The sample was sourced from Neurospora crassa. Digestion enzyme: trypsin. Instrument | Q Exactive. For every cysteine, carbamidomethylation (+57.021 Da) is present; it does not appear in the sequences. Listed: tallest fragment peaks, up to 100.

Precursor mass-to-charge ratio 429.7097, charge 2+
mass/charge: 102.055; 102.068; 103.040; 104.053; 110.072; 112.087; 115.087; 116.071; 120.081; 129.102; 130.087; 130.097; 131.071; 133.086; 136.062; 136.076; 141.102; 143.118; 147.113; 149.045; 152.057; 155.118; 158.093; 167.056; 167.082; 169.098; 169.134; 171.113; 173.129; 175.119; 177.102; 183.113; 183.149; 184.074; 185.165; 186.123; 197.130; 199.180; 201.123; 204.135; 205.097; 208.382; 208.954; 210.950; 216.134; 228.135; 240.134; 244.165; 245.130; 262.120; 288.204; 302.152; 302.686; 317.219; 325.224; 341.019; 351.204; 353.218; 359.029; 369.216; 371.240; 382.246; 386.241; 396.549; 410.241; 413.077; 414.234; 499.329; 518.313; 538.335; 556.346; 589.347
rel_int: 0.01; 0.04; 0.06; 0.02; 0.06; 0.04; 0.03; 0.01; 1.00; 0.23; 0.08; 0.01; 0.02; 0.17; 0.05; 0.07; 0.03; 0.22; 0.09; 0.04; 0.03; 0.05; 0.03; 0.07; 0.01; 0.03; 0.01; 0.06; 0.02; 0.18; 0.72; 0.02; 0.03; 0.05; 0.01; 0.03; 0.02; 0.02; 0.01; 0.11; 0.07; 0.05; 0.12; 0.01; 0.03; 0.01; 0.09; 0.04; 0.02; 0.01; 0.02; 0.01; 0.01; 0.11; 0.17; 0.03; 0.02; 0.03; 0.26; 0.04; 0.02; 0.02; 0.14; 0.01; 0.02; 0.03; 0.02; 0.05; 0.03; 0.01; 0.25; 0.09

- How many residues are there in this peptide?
  A total of 8 residues.

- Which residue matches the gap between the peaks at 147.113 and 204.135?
  A residue mass of 57.021, that of glycine (G), matches the observed gap of 57.022.

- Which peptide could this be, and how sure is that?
  * GFGLS(ph)LGK	firm

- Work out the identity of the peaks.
  y1	147.113
y2	204.135
y3	317.219
b2	205.097
b3	262.120
y1-H2O	129.102
y1-NH3	130.087
y2-H2O	186.123
y4-H3PO4	386.241
y5-H3PO4	499.329
y6-H3PO4	556.346
a2	177.102
GL-CO internal	143.118
GL internal	171.113
immonium F	120.081